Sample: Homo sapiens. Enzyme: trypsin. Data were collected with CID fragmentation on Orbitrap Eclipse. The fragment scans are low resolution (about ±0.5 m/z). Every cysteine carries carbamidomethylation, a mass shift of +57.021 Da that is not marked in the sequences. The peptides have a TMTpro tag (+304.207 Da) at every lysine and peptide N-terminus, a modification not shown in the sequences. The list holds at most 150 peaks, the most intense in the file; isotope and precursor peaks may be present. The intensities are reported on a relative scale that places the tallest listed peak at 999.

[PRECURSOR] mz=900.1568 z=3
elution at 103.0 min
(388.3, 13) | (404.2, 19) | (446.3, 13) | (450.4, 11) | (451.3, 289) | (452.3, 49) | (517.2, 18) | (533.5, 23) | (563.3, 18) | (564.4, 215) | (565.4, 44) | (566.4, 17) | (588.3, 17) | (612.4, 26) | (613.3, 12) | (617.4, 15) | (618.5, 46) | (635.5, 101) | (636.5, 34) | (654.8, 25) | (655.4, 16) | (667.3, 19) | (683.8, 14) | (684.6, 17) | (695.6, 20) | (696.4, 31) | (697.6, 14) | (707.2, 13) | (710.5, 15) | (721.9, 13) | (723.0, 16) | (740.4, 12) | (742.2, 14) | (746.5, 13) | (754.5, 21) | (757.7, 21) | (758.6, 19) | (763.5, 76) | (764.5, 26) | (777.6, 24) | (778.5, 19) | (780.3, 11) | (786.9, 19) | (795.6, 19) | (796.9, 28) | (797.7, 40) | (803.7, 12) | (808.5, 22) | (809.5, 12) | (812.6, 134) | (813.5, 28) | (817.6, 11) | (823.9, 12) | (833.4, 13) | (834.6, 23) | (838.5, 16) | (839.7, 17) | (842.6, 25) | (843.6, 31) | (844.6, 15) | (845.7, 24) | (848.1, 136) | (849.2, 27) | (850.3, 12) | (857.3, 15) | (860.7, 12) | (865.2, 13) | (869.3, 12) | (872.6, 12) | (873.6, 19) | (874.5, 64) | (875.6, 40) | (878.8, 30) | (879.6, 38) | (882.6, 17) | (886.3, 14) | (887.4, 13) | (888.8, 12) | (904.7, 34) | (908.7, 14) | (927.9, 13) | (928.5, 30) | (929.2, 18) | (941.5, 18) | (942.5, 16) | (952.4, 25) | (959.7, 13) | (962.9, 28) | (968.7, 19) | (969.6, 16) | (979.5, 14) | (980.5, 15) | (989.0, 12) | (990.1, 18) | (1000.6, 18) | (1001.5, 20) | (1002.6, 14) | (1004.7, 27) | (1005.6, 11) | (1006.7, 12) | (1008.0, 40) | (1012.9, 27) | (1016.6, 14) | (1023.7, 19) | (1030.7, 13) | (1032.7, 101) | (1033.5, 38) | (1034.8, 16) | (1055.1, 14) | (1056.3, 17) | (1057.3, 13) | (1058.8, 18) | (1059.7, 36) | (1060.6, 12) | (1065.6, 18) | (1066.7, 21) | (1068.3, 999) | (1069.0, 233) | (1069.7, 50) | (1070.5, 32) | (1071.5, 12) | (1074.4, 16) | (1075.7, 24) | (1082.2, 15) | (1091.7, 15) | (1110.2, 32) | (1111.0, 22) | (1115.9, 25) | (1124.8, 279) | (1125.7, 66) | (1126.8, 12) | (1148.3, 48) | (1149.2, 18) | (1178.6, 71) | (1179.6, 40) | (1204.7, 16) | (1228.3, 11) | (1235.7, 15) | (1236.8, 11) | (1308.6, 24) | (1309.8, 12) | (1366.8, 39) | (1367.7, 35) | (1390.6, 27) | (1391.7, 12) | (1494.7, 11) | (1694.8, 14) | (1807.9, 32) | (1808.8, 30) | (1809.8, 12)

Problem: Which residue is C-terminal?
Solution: K = lysine.

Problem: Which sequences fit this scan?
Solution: CFPENLLGMQEAIQQAIK
Confidence: 99%
Next best: n/a

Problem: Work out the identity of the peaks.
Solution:
* 451.3 = y1
* 452.3 = y1 isotope
* 564.4 = y2
* 565.4 = y2 isotope
* 612.4 = b2
* 613.3 = b2 isotope
* 635.5 = y3
* 636.5 = y3 isotope
* 763.5 = y4
* 764.5 = y4 isotope
* 812.6 = b11^2
* 848.1 = b12^2
* 952.4 = b5
* 1004.7 = y6
* 1005.6 = y6 isotope
* 1032.7 = b15^2
* 1068.3 = b16^2
* 1075.7 = y7
* 1124.8 = b17^2
* 1178.6 = b7
* 1179.6 = b7 isotope
* 1366.8 = b9
* 1367.7 = b9 isotope
* 1807.9 = b13
* 1808.8 = b13 isotope